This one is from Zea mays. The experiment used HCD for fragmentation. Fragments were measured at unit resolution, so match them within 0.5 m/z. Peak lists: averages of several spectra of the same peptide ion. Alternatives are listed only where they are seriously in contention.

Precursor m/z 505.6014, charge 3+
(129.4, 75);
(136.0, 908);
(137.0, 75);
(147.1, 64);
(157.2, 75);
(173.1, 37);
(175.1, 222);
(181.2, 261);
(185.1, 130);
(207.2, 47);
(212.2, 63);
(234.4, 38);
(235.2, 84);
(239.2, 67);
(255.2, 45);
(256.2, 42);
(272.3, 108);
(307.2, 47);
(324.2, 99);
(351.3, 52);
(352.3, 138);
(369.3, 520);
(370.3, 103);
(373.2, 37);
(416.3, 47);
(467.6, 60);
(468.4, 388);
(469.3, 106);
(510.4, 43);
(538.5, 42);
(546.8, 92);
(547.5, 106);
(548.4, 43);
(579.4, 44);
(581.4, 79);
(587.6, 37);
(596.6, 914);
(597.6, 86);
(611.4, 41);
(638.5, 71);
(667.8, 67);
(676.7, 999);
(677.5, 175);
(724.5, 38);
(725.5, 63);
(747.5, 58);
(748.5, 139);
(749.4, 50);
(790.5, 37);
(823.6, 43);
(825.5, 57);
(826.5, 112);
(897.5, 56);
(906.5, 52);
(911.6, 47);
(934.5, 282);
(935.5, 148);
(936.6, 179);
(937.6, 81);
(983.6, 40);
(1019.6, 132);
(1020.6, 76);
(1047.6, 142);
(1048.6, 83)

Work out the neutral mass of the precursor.
(m/z − 1.00728) × 3 = 1513.782 Da.

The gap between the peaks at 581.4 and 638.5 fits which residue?
For a gap of 57.1, the match is glycine (G), with residue mass 57.0.

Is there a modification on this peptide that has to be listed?
Yes: carbamidomethylation on C2.

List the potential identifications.
YC(cam)VRPNSGIVPPR, confident

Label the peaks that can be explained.
175.1 = y1; 272.3 = y2; 369.3 = y3; 185.1 = y3++; 468.4 = y4; 581.4 = y5; 638.5 = y6; 725.5 = y7; 936.6 = y9; 546.8 = y10++; 596.6 = y11++; 676.7 = y12++; 324.2 = b2; 579.4 = b4; 790.5 = b6; 934.5 = b8; 1047.6 = b9; 157.2 = y1-H2O; 255.2 = y2-NH3; 351.3 = y3-H2O; 352.3 = y3-NH3; 136.0 = Imm-Y; 370.3 = y3 iso1; 469.3 = y4 iso1; 935.5 = b8 iso1; 937.6 = y9 iso1; 1048.6 = b9 iso1

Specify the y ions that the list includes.
y1, y2, y3, y4, y5, y6, y7, y9, y10, y11 and y12.